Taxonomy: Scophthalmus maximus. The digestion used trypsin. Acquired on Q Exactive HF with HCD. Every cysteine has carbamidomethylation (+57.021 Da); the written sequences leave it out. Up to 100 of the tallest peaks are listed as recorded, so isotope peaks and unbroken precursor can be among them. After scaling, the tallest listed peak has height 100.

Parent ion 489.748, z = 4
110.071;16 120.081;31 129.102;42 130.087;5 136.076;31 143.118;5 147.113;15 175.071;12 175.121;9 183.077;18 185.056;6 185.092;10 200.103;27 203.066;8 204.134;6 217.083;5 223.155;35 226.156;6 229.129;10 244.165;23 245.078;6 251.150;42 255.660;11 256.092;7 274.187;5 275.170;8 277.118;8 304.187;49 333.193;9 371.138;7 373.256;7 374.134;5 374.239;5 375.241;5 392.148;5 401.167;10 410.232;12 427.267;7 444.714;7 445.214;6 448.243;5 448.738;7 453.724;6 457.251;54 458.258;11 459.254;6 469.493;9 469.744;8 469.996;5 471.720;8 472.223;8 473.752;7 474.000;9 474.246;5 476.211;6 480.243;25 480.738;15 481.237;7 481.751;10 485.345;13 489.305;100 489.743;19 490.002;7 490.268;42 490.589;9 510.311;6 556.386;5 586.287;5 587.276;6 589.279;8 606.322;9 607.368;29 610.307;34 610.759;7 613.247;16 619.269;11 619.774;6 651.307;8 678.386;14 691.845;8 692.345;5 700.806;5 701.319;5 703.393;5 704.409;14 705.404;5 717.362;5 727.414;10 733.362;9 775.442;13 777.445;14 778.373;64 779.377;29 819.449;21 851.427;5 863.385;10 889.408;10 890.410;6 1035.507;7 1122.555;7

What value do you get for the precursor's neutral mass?
1954.963 Da, i.e. (m/z − 1.00728) × 4.

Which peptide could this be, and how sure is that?
KINAM[Oxidation]YDHTM[Oxidation]YALKPK [very strong, 99%]

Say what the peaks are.
immonium H at 110.071; y1-H2O at 129.102; y1-NH3 at 130.087; immonium Y at 136.076; y1 at 147.113; y2-H2O at 226.156; y2 at 244.165; b4 at 427.267; parent-CH4SO^4+ at 473.752; parent-CH4SO^4+ iso1 at 474.000; y4 at 485.345; y5 at 556.386; y10^2+ at 610.307; b10-NH3^2+ at 610.759; b10^2+ at 619.269; b10^2+ iso1 at 619.774; y11^2+ at 691.845; y11^2+ iso1 at 692.345; b11^2+ at 700.806
Probably mixed in: HLPSSEPDPHVVR [z=3] - y1 at 175.121; b2 at 251.150; y2 at 274.187; y3 at 373.256; y5 at 607.368; b6 at 651.307; y7 at 819.449; b8 at 863.385; y10 at 1122.555